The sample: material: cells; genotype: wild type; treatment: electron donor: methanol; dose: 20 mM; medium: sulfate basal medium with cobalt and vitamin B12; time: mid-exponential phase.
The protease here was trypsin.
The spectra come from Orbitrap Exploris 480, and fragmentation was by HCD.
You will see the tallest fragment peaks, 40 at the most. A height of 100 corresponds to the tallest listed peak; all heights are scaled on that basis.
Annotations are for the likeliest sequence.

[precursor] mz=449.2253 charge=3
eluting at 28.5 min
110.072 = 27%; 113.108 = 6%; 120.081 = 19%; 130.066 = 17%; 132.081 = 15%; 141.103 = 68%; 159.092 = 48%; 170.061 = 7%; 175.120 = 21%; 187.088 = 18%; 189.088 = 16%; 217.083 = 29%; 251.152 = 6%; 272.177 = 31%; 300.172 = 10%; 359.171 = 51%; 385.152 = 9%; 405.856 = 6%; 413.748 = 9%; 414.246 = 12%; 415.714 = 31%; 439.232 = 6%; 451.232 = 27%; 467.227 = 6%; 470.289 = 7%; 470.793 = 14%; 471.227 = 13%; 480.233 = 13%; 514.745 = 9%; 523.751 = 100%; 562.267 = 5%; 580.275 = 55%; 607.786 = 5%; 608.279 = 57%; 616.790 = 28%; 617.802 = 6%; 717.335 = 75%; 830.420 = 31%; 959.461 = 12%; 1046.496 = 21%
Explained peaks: y1 175.120 | y3 451.232 | y4 580.275 | y5 717.335 | y5++ 359.171 | y6 830.420 | y6++ 415.714 | y7 959.461 | y7++ 480.233 | y8 1046.496 | y8++ 523.751 | y9++ 616.790 | b2 300.172 | y4-H2O 562.267 | y7-H2O++ 471.227 | y8-H2O++ 514.745 | y9-H2O++ 607.786 | y9-NH3++ 608.279 | a2 272.177 | SE-CO internal 189.088 | SE internal 217.083 | LH internal 251.152 | SELH internal 467.227 | imm. H 110.072 | imm. F 120.081 | imm. W 159.092
Putative peptide: LWSELHEFER
Assignment confidence: firm
Formula: C62H88N16O18 | Calculated mass: 1344.6463 Da | Bond coverage: 8 of 9 | Protein match: Methyltransferase type 11 (C3Y92_03095, A0A4P6HGL2) | Residues: 342-351 | Order not shown by the fragments: F8-E9